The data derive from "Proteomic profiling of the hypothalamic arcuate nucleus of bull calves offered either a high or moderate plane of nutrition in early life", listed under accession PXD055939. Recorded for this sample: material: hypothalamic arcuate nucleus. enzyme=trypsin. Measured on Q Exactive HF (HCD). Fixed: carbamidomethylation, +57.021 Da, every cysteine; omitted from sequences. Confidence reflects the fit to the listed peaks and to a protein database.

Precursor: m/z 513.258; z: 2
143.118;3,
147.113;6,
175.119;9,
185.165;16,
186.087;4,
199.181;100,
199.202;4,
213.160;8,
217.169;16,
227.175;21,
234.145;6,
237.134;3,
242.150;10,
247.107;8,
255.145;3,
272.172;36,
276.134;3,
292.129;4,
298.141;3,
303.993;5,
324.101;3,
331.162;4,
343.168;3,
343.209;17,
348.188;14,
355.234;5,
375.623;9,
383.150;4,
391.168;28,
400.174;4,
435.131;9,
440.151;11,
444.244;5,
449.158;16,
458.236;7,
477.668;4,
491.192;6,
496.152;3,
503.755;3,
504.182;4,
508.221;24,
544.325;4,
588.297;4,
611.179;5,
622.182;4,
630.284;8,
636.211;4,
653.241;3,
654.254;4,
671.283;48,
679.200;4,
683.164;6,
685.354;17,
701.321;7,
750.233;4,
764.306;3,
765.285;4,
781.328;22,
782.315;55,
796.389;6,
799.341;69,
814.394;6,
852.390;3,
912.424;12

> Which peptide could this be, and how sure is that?
1. LIQYCNSK: 99%

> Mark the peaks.
* 199.181 = a(2)
* 799.341 = y(6)
* 782.315 = y(6)-NH3
* 671.283 = y(5)
* 391.168 = y(6)-H2O(2+)
* 508.221 = y(4)
* 781.328 = y(6)-H2O
* 227.175 = b(2)
* 348.188 = y(3)
* 912.424 = y(7)
* 242.150 = internal-IQ
* 234.145 = y(2)
* 147.113 = y(1)
* 491.192 = y(4)-NH3
* 355.234 = b(3)
* 400.174 = y(6)(2+)
* 654.254 = y(5)-NH3
* 292.129 = internal-QY
* 331.162 = y(3)-NH3
* 324.101 = internal-YC

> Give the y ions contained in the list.
y1, y2, y3, y4, y5, y6 and y7.

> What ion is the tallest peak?
The ion a(2) gives the peak at m/z 199.181; it corresponds to the first 2 residues (LI), charge 1+, minus CO.

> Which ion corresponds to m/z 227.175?
The m/z 227.175 peak is b(2), meaning the first 2 residues (LI), charge 1+.